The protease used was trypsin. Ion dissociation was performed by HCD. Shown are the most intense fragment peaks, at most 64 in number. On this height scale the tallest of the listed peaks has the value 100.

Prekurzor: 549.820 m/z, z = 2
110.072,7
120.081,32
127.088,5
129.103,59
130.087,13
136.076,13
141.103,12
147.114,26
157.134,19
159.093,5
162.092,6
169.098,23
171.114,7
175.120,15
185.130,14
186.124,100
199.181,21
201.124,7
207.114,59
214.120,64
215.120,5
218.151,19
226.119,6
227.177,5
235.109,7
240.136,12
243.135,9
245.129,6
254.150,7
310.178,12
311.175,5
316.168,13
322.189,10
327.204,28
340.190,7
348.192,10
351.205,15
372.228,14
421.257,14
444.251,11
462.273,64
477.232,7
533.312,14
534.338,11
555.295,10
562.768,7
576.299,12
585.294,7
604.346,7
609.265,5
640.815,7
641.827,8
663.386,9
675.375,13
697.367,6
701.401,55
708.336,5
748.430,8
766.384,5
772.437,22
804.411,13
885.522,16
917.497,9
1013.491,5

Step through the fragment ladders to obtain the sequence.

Precursor m/z = 549.820, charge = 2+, neutral mass = 1097.625 Da.

y ladder, read from the C-terminal end, beginning with water plus a proton (19.018):
y1 147.114: +128.096 = K
y2 218.151: +71.037 = A
y4 462.273: +244.122 = possibly F + P, or L/I + M (order not shown)
y5 533.312: +71.039 = A
y6 604.346: +71.034 = A
y7 701.401: +97.055 = P
y8 772.437: +71.036 = A
y9 885.522: +113.085 = L/I
From the end of the y ladder to the whole peptide (MH+): 213.11 = possibly G + R, or N + V (order not shown)

b series | from N-terminus | start H+ (1.007):
b2 214.120: +213.113 = possibly G + R, or N + V (order not shown)
b3 327.204: +113.084 = L/I

These steps get as far as <gap 213.113>LAPAA<gap 244.122>AK, leaving the gaps open. I and L are not distinguished.

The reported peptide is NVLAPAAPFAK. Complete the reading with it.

213.113 Da is NV, whose residues add up to 213.111.
244.122 Da is PF, whose residues add up to 244.121.
Calculated mass 1097.623 Da; observed 1097.625 Da.

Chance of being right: 99%
Marked peaks:
- imm F, 120.08
- y1-H2O, 129.10
- y1-NH3, 130.09
- AP-CO internal, 141.10
- y1, 147.11
- LA-CO internal, 157.13
- AP internal, 169.10
- LA internal, 185.13
- a2, 186.12
- y2-NH3, 201.12
- b2, 214.12
- y2, 218.15
- APA internal, 240.14
- PF internal, 245.13
- b3-NH3, 310.18
- APAA internal, 311.18
- APF internal, 316.17
- b3, 327.20
- y3-NH3, 348.19
- y7++, 351.21
- y4, 462.27
- y5, 533.31
- PAAPFA internal, 555.30
- y6, 604.35
- y7, 701.40
- y8, 772.44
- y9, 885.52